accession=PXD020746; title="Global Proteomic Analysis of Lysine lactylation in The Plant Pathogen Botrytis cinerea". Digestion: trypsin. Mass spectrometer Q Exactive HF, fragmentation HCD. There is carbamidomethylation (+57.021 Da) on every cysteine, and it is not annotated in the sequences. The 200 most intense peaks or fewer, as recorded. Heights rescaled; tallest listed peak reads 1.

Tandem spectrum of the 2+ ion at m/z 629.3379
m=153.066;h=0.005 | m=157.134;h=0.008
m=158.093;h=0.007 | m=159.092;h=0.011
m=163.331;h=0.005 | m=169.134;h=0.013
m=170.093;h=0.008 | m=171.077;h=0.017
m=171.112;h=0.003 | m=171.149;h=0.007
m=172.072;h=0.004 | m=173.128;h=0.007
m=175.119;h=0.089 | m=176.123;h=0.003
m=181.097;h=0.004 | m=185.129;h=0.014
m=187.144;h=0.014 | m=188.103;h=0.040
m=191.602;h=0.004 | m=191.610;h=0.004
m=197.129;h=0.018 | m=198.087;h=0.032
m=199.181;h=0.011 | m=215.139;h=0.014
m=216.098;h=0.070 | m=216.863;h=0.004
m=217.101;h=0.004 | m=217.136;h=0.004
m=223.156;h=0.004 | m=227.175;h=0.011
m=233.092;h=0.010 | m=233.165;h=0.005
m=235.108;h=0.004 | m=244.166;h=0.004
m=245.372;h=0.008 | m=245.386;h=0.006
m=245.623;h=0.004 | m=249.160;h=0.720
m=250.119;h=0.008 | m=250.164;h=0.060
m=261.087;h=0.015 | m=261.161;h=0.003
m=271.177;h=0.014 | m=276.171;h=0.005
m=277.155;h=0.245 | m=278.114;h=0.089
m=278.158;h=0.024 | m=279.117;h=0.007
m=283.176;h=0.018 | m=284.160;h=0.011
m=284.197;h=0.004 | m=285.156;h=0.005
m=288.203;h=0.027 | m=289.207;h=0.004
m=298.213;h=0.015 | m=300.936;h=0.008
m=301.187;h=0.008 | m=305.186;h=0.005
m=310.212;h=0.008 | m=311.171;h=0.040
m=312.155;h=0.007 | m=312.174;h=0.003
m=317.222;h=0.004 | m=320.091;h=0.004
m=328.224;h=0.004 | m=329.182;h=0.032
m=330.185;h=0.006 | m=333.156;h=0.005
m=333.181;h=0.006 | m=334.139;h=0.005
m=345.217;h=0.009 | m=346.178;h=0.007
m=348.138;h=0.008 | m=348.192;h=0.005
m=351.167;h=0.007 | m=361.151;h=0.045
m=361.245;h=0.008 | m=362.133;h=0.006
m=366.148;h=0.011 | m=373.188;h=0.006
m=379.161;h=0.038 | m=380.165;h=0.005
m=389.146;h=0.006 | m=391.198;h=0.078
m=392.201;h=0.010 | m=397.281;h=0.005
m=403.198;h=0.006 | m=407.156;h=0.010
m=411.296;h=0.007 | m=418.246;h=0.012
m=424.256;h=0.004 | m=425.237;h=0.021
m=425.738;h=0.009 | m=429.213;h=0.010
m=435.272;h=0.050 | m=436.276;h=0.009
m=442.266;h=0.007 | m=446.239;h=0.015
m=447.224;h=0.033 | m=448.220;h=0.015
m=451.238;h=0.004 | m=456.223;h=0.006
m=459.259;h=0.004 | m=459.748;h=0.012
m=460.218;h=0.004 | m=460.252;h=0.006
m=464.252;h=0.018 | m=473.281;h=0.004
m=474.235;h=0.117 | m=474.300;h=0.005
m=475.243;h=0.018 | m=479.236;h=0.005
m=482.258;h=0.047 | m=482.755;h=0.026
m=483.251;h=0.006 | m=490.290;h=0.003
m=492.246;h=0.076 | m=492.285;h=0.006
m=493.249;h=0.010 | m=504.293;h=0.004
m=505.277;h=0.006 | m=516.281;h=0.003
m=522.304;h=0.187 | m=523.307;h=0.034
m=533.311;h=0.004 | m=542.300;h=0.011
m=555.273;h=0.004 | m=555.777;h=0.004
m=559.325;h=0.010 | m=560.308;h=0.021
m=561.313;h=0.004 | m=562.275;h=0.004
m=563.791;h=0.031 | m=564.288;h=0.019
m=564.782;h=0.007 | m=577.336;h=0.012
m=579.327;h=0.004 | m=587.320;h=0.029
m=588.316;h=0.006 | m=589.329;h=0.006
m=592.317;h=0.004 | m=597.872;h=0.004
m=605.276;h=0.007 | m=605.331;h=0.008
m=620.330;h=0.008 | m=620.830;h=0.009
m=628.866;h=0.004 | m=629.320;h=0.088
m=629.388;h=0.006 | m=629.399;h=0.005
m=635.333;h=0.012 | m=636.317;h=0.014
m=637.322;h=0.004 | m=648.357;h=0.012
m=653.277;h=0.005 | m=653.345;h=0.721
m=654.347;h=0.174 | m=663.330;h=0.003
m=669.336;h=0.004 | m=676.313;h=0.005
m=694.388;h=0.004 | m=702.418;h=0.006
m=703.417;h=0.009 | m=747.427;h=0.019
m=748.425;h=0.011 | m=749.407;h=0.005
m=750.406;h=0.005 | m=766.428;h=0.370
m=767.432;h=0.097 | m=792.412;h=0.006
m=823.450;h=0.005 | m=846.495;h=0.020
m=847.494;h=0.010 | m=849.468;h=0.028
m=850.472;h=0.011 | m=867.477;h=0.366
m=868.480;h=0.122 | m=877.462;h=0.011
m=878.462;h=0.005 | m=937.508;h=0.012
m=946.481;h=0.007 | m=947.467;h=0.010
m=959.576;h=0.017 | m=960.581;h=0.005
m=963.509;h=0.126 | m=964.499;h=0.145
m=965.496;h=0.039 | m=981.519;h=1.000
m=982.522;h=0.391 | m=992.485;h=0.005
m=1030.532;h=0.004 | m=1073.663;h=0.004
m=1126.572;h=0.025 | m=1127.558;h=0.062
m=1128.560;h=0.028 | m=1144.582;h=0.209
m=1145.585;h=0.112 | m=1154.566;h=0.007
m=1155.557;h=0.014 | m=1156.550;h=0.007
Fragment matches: 175.119 = y1, 288.203 = y2, 435.272 = y3, 522.304 = y4, 653.345 = y5, 766.428 = y6, 867.477 = y7, 981.519 = y8, 1144.582 = y9, 277.155 = b2, 391.198 = b3, 492.246 = b4, 605.331 = b5, 158.093 = y1-NH3, 271.177 = y2-NH3, 418.246 = y3-NH3, 504.293 = y4-H2O, 505.277 = y4-NH3, 635.333 = y5-H2O, 636.317 = y5-NH3, 749.407 = y6-NH3, 849.468 = y7-H2O, 425.237 = y7-H2O^2+, 963.509 = y8-H2O, 964.499 = y8-NH3, 482.258 = y8-H2O^2+, 1126.572 = y9-H2O, 1127.558 = y9-NH3, 563.791 = y9-H2O^2+, 373.188 = b3-H2O, 474.235 = b4-H2O, 587.320 = b5-H2O, 249.160 = a2, 464.252 = a4, 577.336 = a5, 620.330 = p-H2O^2+, 187.144 = int(TI-CO), 188.103 = int(NT-CO), 197.129 = int(TI-H2O), 198.087 = int(NT-H2O), 215.139 = int(TI), 216.098 = int(NT), 233.165 = int(FL-CO), 235.108 = int(SF), 250.119 = int(YN-CO), 261.161 = int(FL), 278.114 = int(YN), 311.171 = int(NTI-H2O), 329.182 = int(NTI), 346.178 = int(TIM), 348.138 = int(MSF-H2O), 348.192 = int(SFL), 361.151 = int(YNT-H2O), 366.148 = int(MSF), 379.161 = int(YNT), 479.236 = int(IMSF), 176.123 = y1 isotope, 217.101 = int(NT) isotope, 250.164 = a2 isotope, 278.158 = b2 isotope, 279.117 = int(YN) isotope, 289.207 = y2 isotope, 312.174 = int(NTI-H2O) isotope, 330.185 = int(NTI) isotope, 380.165 = int(YNT) isotope, 392.201 = b3 isotope, 425.738 = y7-H2O^2+ isotope, 436.276 = y3 isotope, 475.243 = b4-H2O isotope, 482.755 = y8-H2O^2+ isotope, 493.249 = b4 isotope, 523.307 = y4 isotope, 564.288 = y9-H2O^2+ isotope, 620.830 = p-H2O^2+ isotope, 637.322 = y5-NH3 isotope, 654.347 = y5 isotope, 767.432 = y6 isotope, 850.472 = y7-H2O isotope, 868.480 = y7 isotope, 965.496 = y8-NH3 isotope, 982.522 = y8 isotope, 1128.560 = y9-NH3 isotope, 1145.585 = y9 isotope
Likeliest peptide: IYNTIMSFLR (0.99)
Modifications: none | Elemental formula: C58H92N14O15S | Theoretical neutral mass: 1256.6587 Da | Precursor error: +2.0 ppm | Backbone bonds with an ion: 9 of 9 | Measured neutral mass: 1256.661 Da | Order taken from the database: none